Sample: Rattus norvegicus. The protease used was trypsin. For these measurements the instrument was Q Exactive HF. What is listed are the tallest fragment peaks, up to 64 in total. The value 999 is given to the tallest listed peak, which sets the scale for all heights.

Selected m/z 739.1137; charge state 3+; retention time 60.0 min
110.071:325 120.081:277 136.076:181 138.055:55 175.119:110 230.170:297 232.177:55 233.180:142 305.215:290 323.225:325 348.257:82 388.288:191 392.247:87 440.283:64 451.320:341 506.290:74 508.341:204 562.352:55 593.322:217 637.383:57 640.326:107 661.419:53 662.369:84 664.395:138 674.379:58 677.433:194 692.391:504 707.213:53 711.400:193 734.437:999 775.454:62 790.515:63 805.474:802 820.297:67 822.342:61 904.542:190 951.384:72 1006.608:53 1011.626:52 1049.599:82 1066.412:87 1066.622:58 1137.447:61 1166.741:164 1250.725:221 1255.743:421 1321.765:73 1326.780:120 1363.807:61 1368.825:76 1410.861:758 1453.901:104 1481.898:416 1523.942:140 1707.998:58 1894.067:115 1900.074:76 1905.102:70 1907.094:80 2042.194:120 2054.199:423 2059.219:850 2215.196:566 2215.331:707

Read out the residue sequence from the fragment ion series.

The precursor appears at m/z 739.1137 with charge 3+; its neutral mass is 2214.319 Da.

y ladder from the C-terminus, baseline water + proton = 19.018:
y1 451.320: +432.302 = K(+304.21)
y2 508.341: +57.021 = G
y3 637.383: +129.042 = E
y4 734.437: +97.054 = P
y5 1166.741: +432.304 = K(+304.21)
y7 1410.861: +244.120 = a mass that would fit F + P, or L/I + M
y8 1523.942: +113.081 = L/I
Intact peptide (MH+) less the final y ion: 691.38 = a stretch of undetermined residues

b ions in order from the N-terminus, measured from a proton (1.007):
b1 392.247: +391.240 = S with the terminal +304.21
b2 506.290: +114.043 = N
b3 593.322: +87.032 = S
b4 692.391: +99.069 = V
b5 805.474: +113.083 = L/I
b7 1049.599: +244.125 = a mass that would fit F + P, or L/I + M
b8 1481.898: +432.299 = K(+304.21)
b10 1707.998: +226.100 = a mass that would fit E + P
From the last b ion up to MH+ less water: 489.32 = a mass that would fit G + K(+304.21)

Putting the steps together: [TMTpro]-SNSVL[244.125 Da]K[TMTpro]PEGK[TMTpro]. This is not a full sequence. L stands for leucine or isoleucine, which have the same mass.

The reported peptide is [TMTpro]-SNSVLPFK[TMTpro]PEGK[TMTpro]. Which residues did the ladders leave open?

244.125 = PF (calculated 244.121)
Its calculated mass is 2214.319 Da, and the precursor gives 2214.319.

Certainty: very strong
Marked peaks: 734.437 y4 | 805.474 b5 | 1410.861 y7 | 2215.331 prec | 692.391 b4 | 1481.898 b8 | 451.320 y1 | 305.215 intact tag | 120.081 imm(F) | 593.322 b3 | 508.341 y2 | 677.433 int PFK[TMTpro] | 1166.741 y5 | 1523.942 y8 | 664.395 a4 | 1453.901 a8 | 392.247 b1 | 1049.599 b7 | 506.290 b2 | 790.515 int LPFK[TMTpro] | 674.379 b4-H2O | 1707.998 b10 | 637.383 y3